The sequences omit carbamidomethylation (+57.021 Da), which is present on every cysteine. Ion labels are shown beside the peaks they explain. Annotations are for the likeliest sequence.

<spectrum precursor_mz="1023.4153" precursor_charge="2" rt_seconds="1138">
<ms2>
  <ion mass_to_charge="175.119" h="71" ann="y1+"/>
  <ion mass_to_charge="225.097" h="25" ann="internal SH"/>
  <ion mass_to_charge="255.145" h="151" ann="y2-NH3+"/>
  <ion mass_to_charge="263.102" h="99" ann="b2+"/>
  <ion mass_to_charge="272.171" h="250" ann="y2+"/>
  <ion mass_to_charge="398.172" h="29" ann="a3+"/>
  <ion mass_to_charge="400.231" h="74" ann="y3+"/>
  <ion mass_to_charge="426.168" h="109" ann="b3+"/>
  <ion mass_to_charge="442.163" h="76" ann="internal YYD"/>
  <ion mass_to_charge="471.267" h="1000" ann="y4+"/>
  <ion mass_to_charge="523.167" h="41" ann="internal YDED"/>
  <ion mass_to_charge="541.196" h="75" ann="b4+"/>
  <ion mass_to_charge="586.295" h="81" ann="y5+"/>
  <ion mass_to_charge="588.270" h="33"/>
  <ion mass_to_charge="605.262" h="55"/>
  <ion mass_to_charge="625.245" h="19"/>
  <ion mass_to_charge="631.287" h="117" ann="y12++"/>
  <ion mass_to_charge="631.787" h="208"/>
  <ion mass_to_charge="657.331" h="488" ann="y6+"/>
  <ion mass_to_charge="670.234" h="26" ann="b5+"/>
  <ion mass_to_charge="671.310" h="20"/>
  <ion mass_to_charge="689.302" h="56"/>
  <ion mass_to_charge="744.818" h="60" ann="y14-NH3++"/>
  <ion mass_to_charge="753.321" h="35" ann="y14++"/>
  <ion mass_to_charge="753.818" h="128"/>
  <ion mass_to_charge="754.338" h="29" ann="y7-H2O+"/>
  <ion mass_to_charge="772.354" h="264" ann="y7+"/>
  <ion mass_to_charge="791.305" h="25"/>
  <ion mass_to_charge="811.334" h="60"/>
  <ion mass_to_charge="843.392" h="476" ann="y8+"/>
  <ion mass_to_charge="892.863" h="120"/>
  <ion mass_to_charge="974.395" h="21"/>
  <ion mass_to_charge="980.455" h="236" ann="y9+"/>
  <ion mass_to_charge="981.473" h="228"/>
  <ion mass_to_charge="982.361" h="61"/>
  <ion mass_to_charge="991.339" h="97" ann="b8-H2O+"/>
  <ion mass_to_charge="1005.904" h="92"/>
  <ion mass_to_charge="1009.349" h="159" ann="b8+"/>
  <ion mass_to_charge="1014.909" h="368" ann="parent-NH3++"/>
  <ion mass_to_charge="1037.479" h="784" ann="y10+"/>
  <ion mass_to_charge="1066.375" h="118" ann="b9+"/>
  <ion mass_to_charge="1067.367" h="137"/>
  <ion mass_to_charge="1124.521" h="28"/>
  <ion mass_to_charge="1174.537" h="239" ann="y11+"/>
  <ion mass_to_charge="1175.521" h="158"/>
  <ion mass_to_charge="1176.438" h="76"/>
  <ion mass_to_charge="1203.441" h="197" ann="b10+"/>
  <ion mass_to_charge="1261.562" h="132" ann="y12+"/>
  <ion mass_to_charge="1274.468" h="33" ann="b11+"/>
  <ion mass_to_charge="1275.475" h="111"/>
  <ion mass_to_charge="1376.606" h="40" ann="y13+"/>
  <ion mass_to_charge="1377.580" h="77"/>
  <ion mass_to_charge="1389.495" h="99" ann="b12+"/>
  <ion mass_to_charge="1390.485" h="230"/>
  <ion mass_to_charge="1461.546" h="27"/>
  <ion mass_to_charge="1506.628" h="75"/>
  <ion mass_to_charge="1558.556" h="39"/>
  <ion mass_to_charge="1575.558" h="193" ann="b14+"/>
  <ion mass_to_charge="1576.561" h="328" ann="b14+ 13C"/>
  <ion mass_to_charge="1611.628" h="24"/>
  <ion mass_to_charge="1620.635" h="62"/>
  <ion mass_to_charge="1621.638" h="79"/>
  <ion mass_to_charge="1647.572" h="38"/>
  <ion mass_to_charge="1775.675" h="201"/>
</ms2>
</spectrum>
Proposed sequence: [+42.0106]-GYYDEDSHGHADADAQPR
Chance of being right: 99%
PTMs: acetylation on the N-terminus | Error: +0.6 ppm | Bond coverage: 16 of 17 | Protein match: Translation elongation factor IF5A C-terminal domain-containing protein (SMACR_01601, A0A8S8ZZ67) | Observed mass: 2044.816 Da | Residues the ladder does not order: G1-Y2

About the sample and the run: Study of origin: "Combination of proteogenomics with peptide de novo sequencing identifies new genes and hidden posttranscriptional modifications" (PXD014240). Sample: Sordaria macrospora. The sample: strain: R19027 (wild type); genotype: wild type; genome: PRJNA391581; material: mycelium; time: 7 days; medium: BMM liquid medium; method: trypsin digestion, pH 8. enzyme=trypsin.